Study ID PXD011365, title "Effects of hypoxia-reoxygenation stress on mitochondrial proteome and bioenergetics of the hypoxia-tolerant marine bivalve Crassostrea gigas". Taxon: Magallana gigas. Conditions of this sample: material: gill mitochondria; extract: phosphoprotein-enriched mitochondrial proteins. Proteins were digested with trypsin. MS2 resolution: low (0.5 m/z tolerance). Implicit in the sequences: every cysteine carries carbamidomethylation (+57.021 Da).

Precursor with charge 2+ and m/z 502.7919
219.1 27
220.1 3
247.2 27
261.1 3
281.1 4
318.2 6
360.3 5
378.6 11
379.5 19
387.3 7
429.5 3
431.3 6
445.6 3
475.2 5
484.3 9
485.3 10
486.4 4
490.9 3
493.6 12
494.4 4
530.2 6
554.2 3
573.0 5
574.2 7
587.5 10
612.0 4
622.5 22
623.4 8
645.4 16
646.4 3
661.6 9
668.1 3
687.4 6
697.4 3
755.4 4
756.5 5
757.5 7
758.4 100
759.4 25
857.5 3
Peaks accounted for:
- y2 +NK, 261.1
- y3 +G, 318.2
- y4 +L, 431.3
- y6 +DV, 645.4
- y7 +L, 758.4
- y8 +V, 857.5
- b2 +FV, 247.2
- b3 +L, 360.3
- b4 +D, 475.2
- b5 +V, 574.2
- b6 +L, 687.4
- a2, 219.1
- parent-H2O^2+, 493.6
- y6 isotope, 646.4
- y7 isotope, 759.4
Call: FVLDVLGNK
Confidence: 99%
Theoretical neutral mass: 1003.5702 Da | Error: -1.0 ppm | Matched intensity: 60% | Bonds covered: 7 of 8 | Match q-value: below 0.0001 | Source protein: Xanthine dehydrogenase (CGI_10012473, K1Q8Q7) | Position in protein: 548-556 | Protein's organism: Magallana gigas | Measured neutral mass: 1003.569 Da | Stretches of unproven order: N8-K9